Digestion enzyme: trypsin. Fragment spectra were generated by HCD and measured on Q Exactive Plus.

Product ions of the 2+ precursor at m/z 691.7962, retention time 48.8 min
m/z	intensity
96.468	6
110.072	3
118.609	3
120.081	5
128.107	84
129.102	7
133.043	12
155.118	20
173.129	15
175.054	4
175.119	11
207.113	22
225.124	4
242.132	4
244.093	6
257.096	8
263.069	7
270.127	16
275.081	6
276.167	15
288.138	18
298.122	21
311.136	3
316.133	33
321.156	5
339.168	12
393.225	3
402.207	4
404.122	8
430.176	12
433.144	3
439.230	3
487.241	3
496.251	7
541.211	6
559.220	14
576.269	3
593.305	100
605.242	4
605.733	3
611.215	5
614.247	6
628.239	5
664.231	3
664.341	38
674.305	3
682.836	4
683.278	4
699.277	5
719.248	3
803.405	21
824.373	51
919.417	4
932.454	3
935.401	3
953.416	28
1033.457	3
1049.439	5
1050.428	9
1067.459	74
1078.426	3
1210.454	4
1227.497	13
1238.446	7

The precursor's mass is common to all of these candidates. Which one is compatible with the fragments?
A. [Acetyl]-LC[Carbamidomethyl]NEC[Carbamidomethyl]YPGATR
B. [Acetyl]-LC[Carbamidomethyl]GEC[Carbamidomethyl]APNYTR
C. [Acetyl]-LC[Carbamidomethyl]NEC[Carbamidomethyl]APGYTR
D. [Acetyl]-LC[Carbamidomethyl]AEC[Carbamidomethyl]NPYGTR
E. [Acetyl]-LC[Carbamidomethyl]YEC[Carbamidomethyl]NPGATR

Chosen: C ([Acetyl]-LC[Carbamidomethyl]NEC[Carbamidomethyl]APGYTR).

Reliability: probable
Fragment ions: 593.305 is y5, 128.107 is a1, 1067.459 is y9, 824.373 is y7, 664.341 is y6, 316.133 is b2, 953.416 is y8, 298.122 is b2-H2O, 288.138 is a2, 276.167 is y2, 559.220 is b4, 1227.497 is y10, 430.176 is b3, 133.043 is imm C(cam), 175.119 is y1, 1050.428 is y9-NH3, 404.122 is internal C[Carbamidomethyl]NE, 496.251 is y4, 541.211 is b4-H2O, 614.247 is y10^2, 244.093 is internal NE, 275.081 is internal C[Carbamidomethyl]N, 1049.439 is y9-H2O, 683.278 is precursor-NH3^2, 1210.454 is y10-NH3, 605.242 is y10-H2O^2, 605.733 is y10-NH3^2, 439.230 is y3, 719.248 is b5, 935.401 is y8-H2O